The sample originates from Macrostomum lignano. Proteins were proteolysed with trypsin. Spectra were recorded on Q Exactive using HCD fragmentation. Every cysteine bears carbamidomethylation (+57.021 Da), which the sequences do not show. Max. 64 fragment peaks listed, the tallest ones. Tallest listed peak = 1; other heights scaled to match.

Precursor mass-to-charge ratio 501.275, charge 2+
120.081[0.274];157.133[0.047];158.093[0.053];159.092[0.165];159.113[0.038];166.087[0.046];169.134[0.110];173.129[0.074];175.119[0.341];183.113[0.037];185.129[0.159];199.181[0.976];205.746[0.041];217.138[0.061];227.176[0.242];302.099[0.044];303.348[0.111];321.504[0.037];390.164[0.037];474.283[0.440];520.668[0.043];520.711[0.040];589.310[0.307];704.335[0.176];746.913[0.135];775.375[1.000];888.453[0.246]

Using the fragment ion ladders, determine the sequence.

The precursor ion (m/z 501.275, charge 2+) has a neutral mass of 1000.535 Da.

The y ladder begins at 19.018 (water plus a proton) and is read from the C-terminus:
y1 175.119: +156.101 = R
y3 474.283: +299.164 = a gap, perhaps L/I + W
y4 589.310: +115.027 = D
y5 704.335: +115.025 = D
y6 775.375: +71.040 = A
y7 888.453: +113.078 = L/I
What is left from the last y ion to MH+: 113.09 = L/I

Combined: LLADD<299.164>R. These steps give only the mass of each gap. Each L may be isoleucine.

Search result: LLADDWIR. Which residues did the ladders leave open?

WI accounts for the 299.164 gap (calc. 299.163).
The whole peptide comes to 1000.534 Da, against 1000.535 measured.

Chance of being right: 99%
Peak identities:
int(LA-CO)	157.133
y1-NH3	158.093
W immonium	159.092
y1	175.119
int(LA)	185.129
a2	199.181
b2	227.176
int(ADD)	302.099
y3	474.283
y4	589.310
y5	704.335
y6	775.375
y7	888.453